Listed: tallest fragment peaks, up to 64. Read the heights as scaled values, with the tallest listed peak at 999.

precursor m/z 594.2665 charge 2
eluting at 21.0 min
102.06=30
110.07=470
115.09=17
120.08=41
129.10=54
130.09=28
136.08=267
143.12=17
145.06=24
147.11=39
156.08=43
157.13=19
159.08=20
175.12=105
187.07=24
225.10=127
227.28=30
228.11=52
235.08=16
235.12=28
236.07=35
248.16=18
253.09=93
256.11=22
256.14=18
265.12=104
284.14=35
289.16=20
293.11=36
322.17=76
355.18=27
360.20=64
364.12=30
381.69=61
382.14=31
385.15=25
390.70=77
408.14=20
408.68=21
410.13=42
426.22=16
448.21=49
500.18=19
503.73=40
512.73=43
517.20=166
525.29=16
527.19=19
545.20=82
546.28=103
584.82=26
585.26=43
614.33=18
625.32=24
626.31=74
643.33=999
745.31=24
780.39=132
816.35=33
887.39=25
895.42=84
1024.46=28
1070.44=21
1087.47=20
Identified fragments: 175.12 -> y1 +R | 289.16 -> y2 +N | 360.20 -> y3 +A | 546.28 -> y4 +W | 643.33 -> y5 +P | 322.17 -> y5^2 | 780.39 -> y6 +H | 390.70 -> y6^2 | 895.42 -> y7 +D | 448.21 -> y7^2 | 1024.46 -> y8 +E | 512.73 -> y8^2 | 293.11 -> b2 +YE | 408.14 -> b3 +D | 545.20 -> b4 +H | 626.31 -> y5-NH3 | 503.73 -> y8-H2O^2 | 527.19 -> b4-H2O | 265.12 -> a2 | 517.20 -> a4 | 585.26 -> precursor-H2O^2 | 225.10 -> DH-CO internal | 235.12 -> HP internal | 253.09 -> DH internal | 256.14 -> PW-CO internal | 284.14 -> PW internal | 355.18 -> PWA internal | 364.12 -> EDH-H2O internal | 382.14 -> EDH internal | 102.06 -> Imm-E | 110.07 -> Imm-H | 136.08 -> Imm-Y
Proposed peptide: YEDHPWANR
Match confidence: 0.99
Modifications: none; Formula: C53H70N16O16; Calculated monoisotopic mass: 1186.5156 Da; Mass error: +2.4 ppm; Matched intensity: 80%; Backbone bonds with an ion: 8 of 8; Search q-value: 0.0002; Precursor neutral mass: 1186.518 Da; Peptide ends: one end was not made by the enzyme

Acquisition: Protease for the digest: trypsin. For these spectra the fragmentation method was HCD.